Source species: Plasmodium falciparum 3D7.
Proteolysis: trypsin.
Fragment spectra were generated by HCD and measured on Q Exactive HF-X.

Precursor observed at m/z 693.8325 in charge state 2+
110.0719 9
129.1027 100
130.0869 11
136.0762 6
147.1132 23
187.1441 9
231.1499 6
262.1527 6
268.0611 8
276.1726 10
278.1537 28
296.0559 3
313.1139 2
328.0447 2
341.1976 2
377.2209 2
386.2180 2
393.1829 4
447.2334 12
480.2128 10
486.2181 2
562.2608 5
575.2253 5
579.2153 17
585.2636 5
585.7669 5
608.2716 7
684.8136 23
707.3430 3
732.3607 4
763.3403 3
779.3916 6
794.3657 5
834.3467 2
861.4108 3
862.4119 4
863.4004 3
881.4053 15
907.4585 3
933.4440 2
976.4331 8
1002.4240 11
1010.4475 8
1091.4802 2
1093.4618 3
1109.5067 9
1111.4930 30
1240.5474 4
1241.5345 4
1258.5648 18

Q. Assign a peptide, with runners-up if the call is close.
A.
#1 KFTESSVQSDMK, 99%

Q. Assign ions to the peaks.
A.
147.1132: y1 +K
278.1537: y2 +M
393.1829: y3 +D
480.2128: y4 +S
608.2716: y5 +Q
707.3430: y6 +V
794.3657: y7 +S
881.4053: y8 +S
1010.4475: y9 +E
1111.4930: y10 +T
1258.5648: y11 +F
276.1726: b2 +KF
377.2209: b3 +T
779.3916: b7
907.4585: b8 +Q
1109.5067: b10 +SD
1240.5474: b11 +M
129.1027: y1-H2O
130.0869: y1-NH3
863.4004: y8-H2O
1093.4618: y10-H2O
1241.5345: y11-NH3
1091.4802: b10-H2O
684.8136: precursor-H2O 2+

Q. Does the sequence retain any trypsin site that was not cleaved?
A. The chain stayed uncut after K1, which makes 1.

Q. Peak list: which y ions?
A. y1, y2, y3, y4, y5, y6, y7, y8, y9, y10 and y11.